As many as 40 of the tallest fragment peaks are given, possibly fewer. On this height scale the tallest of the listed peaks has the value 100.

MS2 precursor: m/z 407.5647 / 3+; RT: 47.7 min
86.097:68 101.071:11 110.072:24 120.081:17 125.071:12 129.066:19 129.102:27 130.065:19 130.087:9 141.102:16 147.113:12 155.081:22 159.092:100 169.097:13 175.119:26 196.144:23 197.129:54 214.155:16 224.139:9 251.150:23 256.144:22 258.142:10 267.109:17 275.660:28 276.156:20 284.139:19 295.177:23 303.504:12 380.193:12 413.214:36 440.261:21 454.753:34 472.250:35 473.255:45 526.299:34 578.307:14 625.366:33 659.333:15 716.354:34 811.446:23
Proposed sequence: QIAPWVLHEK (99%)
Modifications: none | Monoisotopic mass: 1219.6713 Da | Error: +0.8 ppm | Bond coverage: 7 of 9 | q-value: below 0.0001 | Protein: ATPase, AAA family (MXAN_0309, Q1DFI4) | Order not shown by the fragments: Q1-A3
Annotation:
86.097	immonium L/I
101.071	a1
110.072	immonium H
129.102	y1-H2O
130.087	y1-NH3
141.102	int AP-CO
147.113	y1
159.092	immonium W
169.097	int AP
214.155	a2
224.139	b2-H2O
251.150	int LH
256.144	int PW-CO
258.142	y2-H2O
267.109	int HE
276.156	y2
284.139	int PW
295.177	b3-H2O
303.504	y7 3+
380.193	int LHE
413.214	y3
454.753	y7 2+
526.299	y4
578.307	b5-H2O
625.366	y5
811.446	y6

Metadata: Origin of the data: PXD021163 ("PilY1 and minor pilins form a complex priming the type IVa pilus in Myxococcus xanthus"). The specimen is from Myxococcus xanthus DK 1622. Conditions of this sample: strain: DK1622 derivative. The protein sample was treated with trypsin for digestion. Acquisition instrument: Q Exactive.